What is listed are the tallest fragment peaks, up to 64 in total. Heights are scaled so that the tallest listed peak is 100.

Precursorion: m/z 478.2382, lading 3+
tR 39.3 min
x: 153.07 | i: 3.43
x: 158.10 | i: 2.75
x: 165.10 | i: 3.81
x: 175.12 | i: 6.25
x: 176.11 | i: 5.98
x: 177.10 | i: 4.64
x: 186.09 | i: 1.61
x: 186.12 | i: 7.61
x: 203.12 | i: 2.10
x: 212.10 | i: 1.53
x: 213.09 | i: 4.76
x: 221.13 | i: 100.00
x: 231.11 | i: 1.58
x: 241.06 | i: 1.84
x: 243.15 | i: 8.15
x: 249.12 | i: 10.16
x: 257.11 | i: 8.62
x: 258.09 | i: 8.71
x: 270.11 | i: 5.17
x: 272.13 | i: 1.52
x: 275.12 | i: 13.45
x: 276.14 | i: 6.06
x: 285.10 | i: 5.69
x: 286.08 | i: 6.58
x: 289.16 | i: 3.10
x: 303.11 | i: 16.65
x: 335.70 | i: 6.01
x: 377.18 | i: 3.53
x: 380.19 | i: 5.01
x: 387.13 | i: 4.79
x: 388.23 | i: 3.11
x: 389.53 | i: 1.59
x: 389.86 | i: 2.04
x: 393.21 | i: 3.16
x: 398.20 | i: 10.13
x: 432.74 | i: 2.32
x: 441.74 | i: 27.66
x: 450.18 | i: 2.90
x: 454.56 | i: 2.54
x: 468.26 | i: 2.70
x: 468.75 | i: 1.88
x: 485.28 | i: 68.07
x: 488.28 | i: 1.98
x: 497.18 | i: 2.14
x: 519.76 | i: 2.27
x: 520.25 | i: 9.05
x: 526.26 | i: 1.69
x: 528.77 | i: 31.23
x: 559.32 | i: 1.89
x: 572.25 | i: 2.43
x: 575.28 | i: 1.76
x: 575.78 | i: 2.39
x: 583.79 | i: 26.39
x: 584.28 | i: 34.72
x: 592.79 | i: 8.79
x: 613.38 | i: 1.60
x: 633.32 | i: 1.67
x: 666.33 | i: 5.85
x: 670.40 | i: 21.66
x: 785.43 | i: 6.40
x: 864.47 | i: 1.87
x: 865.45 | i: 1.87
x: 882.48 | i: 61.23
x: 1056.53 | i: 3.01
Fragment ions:
175.12 → y1
289.16 → y2
388.23 → y3
485.28 → y4
243.15 → y4++
613.38 → y5
670.40 → y6
335.70 → y6++
785.43 → y7
393.21 → y7++
882.48 → y8
441.74 → y8++
1056.53 → y9
528.77 → y9++
592.79 → y10++
666.33 → y11++
249.12 → b2
377.18 → b3
272.13 → y2-NH3
864.47 → y8-H2O
865.45 → y8-NH3
432.74 → y8-H2O++
519.76 → y9-H2O++
520.25 → y9-NH3++
583.79 → y10-H2O++
584.28 → y10-NH3++
231.11 → b2-H2O
221.13 → a2
186.12 → internal GK
213.09 → internal PD
270.11 → internal PDG
275.12 → internal QC[+71.0371]-CO
276.14 → internal FQ
303.11 → internal QC[+71.0371]
387.13 → internal C[+71.0371]PD
398.20 → internal PDGK
450.18 → internal FQC[+71.0371]
Top candidate: TFQC[+71.0371]PDGKPVNR
Confidence: 0.90
Runners-up: nothing close
Molecular formula: C61H97N19O19S | Matched intensity: 86% | Cleavages seen: 11 of 11 | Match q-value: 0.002 | Protein match: Succinate--CoA ligase [ADP-forming] subunit beta (sucC, O67546) | Taxon: Aquifex aeolicus | Neutral mass: 1431.693 Da

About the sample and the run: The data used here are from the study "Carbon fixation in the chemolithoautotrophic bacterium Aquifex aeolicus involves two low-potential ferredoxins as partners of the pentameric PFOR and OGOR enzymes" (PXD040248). The sample was sourced from Aquifex aeolicus. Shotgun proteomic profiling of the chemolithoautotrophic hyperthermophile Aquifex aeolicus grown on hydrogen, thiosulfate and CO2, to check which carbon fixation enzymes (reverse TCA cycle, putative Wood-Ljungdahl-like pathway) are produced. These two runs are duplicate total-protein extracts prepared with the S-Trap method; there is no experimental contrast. Sample conditions: strain: VF5; material: cells; medium: SME mineral medium with H2/CO2 and thiosulfate; time: late exponential phase; extract: soluble fraction. Proteolytic enzyme: trypsin. Instrument used: Q Exactive. Fragmentation used: HCD.